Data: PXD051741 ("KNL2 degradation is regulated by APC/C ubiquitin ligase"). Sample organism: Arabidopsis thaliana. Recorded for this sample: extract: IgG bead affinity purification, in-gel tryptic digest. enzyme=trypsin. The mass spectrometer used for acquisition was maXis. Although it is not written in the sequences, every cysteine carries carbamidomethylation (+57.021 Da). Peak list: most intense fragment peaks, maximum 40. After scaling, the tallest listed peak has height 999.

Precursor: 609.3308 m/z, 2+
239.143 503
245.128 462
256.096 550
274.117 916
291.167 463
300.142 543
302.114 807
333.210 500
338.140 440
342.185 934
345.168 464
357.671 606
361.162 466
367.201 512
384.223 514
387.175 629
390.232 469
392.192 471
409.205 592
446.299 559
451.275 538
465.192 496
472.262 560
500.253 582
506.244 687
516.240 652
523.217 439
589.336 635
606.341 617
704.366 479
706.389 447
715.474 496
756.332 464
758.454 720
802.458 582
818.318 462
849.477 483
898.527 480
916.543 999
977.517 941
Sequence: DWSNGVLLVSK, probable
Modified residues: none; Precursor error: +1.5 ppm; Explained intensity: 23%; Observed mass: 1216.647 Da; Order not fixed by the main ion series: D1-W2, S3-N4, G5-L7, V9-K11
Ion assignments: y3 +VSK 333.210 | y4 +L 446.299 | y7 +GVL 715.474 | y9 +SN 916.543 | b2 +DW 302.114 | y9-H2O 898.527 | a2 274.117 | int(NGVL) 384.223